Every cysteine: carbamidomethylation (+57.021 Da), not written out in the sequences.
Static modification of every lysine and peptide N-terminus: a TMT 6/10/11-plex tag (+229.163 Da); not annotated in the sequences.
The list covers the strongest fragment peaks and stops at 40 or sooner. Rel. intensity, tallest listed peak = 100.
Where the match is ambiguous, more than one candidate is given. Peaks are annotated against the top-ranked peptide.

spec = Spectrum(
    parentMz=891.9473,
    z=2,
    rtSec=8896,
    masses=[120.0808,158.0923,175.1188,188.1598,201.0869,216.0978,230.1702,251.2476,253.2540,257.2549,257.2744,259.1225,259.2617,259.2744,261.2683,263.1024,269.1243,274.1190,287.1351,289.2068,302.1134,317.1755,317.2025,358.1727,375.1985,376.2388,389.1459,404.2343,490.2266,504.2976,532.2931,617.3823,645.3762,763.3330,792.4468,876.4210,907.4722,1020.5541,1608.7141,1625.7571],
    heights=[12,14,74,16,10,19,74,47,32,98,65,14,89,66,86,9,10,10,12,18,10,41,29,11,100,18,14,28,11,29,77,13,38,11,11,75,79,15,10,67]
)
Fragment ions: 175.1188 is y_1 +R; 375.1985 is y_3 +AE; 490.2266 is y_4 +D; 763.3330 is y_6 +SW; 876.4210 is y_7 +L; 317.2025 is b_1 +S; 404.2343 is b_2 +S; 532.2931 is b_3 +Q; 645.3762 is b_4 +I; 792.4468 is b_5 +F; 907.4722 is b_6 +D; 1020.5541 is b_7 +L; 158.0923 is y_1-NH3; 287.1351 is y_2-NH3; 358.1727 is y_3-NH3; 289.2068 is a_1; 376.2388 is a_2; 504.2976 is a_3; 617.3823 is a_4; 201.0869 is internal AE; 216.0978 is internal SQ; 263.1024 is internal FD; 274.1190 is internal SW; 302.1134 is internal WD; 389.1459 is internal SWD; 120.0808 is immonium F; 230.1702 is intact tag
Shortlist: {"SSQIFDLSWDAER": "near certain"}
Precursor mass error: +0.7 ppm
Share of listed intensity explained: 56%
Bond coverage: 10 of 12
Stretches of unproven order: S8-W9, A11-E12

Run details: The sample analysed here came from Mytilus galloprovincialis. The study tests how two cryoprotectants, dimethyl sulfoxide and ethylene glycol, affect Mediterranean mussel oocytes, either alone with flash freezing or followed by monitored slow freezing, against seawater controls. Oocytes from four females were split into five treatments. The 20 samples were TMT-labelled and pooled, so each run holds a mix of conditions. Experimental condition: material: oocytes; multiplexed conditions: seawater control, DMSO 1.5 M, ethylene glycol 1.5 M, each cryoprotectant with flash freezing or monitored slow freezing; fraction: 4. The protein sample was treated with trypsin for digestion. Acquisition was done on LTQ Orbitrap Elite.